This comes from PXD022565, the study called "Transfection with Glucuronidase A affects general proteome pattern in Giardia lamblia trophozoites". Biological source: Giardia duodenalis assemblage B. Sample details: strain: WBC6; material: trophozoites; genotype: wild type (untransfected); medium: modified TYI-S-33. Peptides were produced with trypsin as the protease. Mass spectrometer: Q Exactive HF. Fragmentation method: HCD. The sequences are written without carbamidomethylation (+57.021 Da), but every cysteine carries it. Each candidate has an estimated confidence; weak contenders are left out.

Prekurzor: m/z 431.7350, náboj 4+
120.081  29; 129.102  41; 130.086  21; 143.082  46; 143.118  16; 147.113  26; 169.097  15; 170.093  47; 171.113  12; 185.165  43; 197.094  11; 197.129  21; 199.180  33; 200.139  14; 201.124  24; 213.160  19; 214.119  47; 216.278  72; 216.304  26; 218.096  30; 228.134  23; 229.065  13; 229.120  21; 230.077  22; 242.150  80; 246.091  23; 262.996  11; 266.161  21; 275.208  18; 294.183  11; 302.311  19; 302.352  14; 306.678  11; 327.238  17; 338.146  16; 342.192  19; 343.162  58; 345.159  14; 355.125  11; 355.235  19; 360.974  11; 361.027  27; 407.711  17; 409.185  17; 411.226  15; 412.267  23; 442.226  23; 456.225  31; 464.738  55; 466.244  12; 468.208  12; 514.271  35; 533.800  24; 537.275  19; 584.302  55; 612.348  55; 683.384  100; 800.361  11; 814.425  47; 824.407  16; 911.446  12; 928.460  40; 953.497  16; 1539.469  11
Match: AAVINDLVNMAAEHKK, probability 99%
Elemental formula: C74H126N22O23S; Calculated monoisotopic mass: 1722.9087 Da; Error: +1.3 ppm; Explained intensity: 70%; Bonds covered: 12 of 15; Measured neutral mass: 1722.911 Da
Ion assignments: 683.38 -> y6; 242.15 -> b3; 343.16 -> IND internal; 612.35 -> y5; 584.30 -> b6; 464.74 -> y8^2; 214.12 -> VN internal; 814.43 -> y7; 143.08 -> b2; 185.17 -> VI-CO internal; 129.10 -> y1-H2O; 928.46 -> y8; 514.27 -> y9^2; 456.23 -> y8-NH3^2; 218.10 -> NM-CO internal; 147.11 -> y1; 201.12 -> DL-CO internal; 228.13 -> IN internal; 412.27 -> y3; 246.09 -> NM internal; 230.08 -> ND internal; 229.12 -> DL internal; 130.09 -> y1-NH3; 266.16 -> HK internal; 213.16 -> VI internal; 355.24 -> b4; 342.19 -> y6^2; 275.21 -> y2; 409.19 -> AAEH internal; 327.24 -> a4; 407.71 -> y7^2; 338.15 -> AEH internal; 143.12 -> AV-CO internal; 200.14 -> IN-CO internal; 345.16 -> VNM internal; 911.45 -> y8-NH3; 466.24 -> AEHK internal; 171.11 -> AV internal; 306.68 -> y5^2